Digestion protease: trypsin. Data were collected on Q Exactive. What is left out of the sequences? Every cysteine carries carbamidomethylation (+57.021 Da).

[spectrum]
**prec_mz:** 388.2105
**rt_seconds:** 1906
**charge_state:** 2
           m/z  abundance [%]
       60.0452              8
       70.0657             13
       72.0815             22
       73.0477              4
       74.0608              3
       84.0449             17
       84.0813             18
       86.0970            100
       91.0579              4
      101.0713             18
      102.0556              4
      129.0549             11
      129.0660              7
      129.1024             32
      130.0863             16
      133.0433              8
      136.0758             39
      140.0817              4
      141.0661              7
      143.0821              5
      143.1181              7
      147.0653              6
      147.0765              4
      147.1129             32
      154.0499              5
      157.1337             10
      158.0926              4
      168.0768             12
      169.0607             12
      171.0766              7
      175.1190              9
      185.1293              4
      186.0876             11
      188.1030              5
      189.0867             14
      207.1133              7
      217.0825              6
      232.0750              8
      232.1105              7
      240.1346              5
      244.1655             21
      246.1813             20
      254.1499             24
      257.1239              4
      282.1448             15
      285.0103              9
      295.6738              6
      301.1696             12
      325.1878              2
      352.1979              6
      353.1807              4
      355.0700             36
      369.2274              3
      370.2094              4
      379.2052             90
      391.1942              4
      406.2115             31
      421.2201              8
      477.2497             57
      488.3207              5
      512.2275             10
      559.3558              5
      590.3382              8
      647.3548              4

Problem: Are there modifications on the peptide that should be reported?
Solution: No reportable modification.

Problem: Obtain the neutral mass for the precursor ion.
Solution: Neutral mass: 774.406 Da; formula: (m/z − 1.00728) × 2.

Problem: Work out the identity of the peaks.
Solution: 86.0970 (imm. L/I), 379.2052 (prec-H2O++), 477.2497 (y4+), 129.1024 (y1-H2O+), 147.1129 (y1+), 406.2115 (y3+), 72.0815 (imm. V), 246.1813 (y2+), 84.0813 (imm. K-NH3), 101.0713 (a1+), 84.0449 (imm. Q-NH3), 130.0863 (y1-NH3+), 282.1448 (b3-NH3+), 168.0768 (b2-H2O+), 169.0607 (b2-NH3+), 186.0876 (b2+), 157.1337 (int IA-CO), 512.2275 (b5-H2O+), 232.0750 (int AC), 133.0433 (imm. C(cam)), 590.3382 (y5+), 352.1979 (b4-H2O+), 295.6738 (y5++), 185.1293 (int IA), 353.1807 (b4-NH3+), 647.3548 (y6+), 158.0926 (a2+), 370.2094 (b4+)

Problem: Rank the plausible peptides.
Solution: QGIACVK
Assignment confidence: 99%

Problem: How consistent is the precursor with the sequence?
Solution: Using the theoretical m/z of 388.2102, one obtains an error of +0.8 ppm.

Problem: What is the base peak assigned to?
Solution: The ion imm. L/I gives the peak at m/z 86.0970; it corresponds to the immonium ion of leucine or isoleucine.

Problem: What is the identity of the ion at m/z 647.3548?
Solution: For m/z 647.3548, the assignment is y6+: the last 6 residues (GIACVK), charge 1+.